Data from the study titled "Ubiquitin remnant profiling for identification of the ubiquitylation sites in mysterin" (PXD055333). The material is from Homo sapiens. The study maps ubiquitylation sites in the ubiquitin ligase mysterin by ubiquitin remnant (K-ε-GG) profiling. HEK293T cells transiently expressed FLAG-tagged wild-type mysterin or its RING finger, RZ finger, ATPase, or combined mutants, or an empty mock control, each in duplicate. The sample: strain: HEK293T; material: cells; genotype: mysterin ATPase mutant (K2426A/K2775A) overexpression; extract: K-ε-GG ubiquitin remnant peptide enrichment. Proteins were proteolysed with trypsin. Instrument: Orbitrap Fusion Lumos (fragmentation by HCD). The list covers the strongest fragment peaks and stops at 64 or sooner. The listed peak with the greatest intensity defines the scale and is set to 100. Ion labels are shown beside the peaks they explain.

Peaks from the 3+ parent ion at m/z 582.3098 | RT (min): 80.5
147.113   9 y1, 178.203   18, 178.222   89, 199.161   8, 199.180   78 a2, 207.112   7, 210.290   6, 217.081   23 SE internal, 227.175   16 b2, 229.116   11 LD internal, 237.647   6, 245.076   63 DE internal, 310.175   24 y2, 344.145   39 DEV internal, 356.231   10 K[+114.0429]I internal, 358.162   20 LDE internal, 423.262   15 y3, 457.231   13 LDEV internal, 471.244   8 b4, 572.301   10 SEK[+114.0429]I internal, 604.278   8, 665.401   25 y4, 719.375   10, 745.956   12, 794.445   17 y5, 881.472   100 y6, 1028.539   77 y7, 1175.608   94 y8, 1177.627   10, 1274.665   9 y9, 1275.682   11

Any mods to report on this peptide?
Yes, list a diglycine remnant of ubiquitin on K10.

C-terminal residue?
Residue: lysine (K).

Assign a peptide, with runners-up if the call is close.
LLDEVFFSEK[+114.0429]IYK
ID confidence: high, 99%

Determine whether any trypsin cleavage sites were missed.
It has none.

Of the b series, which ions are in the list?
b2 and b4.